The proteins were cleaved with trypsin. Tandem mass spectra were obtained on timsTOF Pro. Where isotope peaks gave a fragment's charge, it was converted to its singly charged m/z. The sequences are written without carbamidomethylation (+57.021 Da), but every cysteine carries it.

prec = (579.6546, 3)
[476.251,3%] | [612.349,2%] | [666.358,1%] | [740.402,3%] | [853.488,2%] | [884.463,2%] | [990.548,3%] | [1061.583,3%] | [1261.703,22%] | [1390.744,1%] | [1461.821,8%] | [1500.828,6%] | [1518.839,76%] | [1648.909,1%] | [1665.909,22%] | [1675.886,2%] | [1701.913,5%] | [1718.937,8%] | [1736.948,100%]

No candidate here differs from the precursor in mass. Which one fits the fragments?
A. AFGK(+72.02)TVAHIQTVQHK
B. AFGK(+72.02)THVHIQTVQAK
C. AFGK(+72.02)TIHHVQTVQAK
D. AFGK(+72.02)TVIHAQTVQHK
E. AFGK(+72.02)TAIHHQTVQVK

Candidate A.

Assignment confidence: fairly confident
Fragment matches:
- y5, 612.349
- y6, 740.402
- y7, 853.488
- y8, 990.548
- y9, 1061.583
- y11, 1261.703
- y12, 1461.821
- y13, 1518.839
- y14, 1665.909
- b4, 476.251
- b8, 884.463
- y13-H2O, 1500.828
- precursor, 1736.948